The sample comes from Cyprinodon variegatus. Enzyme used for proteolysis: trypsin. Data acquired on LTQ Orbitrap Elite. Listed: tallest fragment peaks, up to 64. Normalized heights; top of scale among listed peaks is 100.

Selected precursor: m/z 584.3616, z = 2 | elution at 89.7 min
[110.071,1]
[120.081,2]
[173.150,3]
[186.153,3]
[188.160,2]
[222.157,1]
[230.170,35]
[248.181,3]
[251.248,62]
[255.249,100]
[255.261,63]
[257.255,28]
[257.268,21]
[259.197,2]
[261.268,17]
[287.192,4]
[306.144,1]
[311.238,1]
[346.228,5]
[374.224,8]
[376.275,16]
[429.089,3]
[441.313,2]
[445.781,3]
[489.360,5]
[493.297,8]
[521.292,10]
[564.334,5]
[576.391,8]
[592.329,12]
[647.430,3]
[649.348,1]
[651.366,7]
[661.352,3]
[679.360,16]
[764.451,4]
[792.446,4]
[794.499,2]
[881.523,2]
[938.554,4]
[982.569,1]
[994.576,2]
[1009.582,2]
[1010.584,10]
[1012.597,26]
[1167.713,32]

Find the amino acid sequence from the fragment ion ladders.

The precursor at m/z 584.3616, charge 2+, has a neutral mass of 1166.709 Da.

The y ladder begins at 19.018 (water plus a proton) and is read from the C-terminus:
y1 376.275: +357.257 = K(+229.16)
y2 489.360: +113.085 = L/I
y3 576.391: +87.031 = S
y4 647.430: +71.039 = A
y5 794.499: +147.069 = F
y6 881.523: +87.024 = S
Gap from the last y ion to MH+: 286.19 = G with the terminal +229.16

b series | from N-terminus | start H+ (1.007):
b1 287.192: +286.185 = G with the terminal +229.16
b2 374.224: +87.032 = S
b3 521.292: +147.068 = F
b4 592.329: +71.037 = A
b5 679.360: +87.031 = S
b6 792.446: +113.086 = L/I
Between the last b ion and the whole peptide (MH+ - H2O): 357.26 = K(+229.16)

With a calculated mass of 1166.707 Da, [+229.1629]-GSFASIK[+229.1629] is the matched peptide. The mass differences alone cannot distinguish L from I.

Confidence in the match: secure, 99%
Explained peaks:
ion	m/z
tag ion	230.170
p	1167.713
y1	376.275
b5	679.360
b4	592.329
b3	521.292
b2	374.224
a3	493.297
y3	576.391
a5	651.366
a2	346.228
a4	564.334
y2	489.360
b6	792.446
a6	764.451
b1	287.192
y4	647.430
b5-H2O	661.352
immonium F	120.081
a1	259.197
y6	881.523
y5	794.499